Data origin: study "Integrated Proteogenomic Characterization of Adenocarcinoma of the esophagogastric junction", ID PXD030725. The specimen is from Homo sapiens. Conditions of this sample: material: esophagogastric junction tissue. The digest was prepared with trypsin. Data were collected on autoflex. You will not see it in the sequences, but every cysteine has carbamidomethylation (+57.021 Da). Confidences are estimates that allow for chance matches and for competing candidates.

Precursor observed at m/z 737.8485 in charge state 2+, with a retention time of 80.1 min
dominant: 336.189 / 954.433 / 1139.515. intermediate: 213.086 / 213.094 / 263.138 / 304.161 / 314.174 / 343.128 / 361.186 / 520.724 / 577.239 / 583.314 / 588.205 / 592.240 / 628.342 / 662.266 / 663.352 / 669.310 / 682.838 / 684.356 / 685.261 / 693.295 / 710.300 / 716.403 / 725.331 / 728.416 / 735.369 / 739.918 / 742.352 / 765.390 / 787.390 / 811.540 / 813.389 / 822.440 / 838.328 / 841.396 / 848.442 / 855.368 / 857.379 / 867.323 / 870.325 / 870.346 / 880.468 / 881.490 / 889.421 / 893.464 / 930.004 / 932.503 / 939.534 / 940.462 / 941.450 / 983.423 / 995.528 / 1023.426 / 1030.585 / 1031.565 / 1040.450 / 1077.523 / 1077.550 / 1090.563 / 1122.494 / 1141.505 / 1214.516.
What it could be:
- ANPDPNTCLGVFGL (80%)
Neutral mass: 1473.682 Da
Ion assignments: 336.189 = y3, 361.186 = internal GVFG, 592.240 = b6-NH3, 685.261 = internal PDPNTC, 693.295 = b7-NH3, 710.300 = b7, 765.390 = y7, 848.442 = y8-H2O, 870.346 = b8, 983.423 = b9, 1023.426 = b10-NH3, 1040.450 = b10, 1077.550 = y10, 1122.494 = b11-NH3, 1139.515 = b11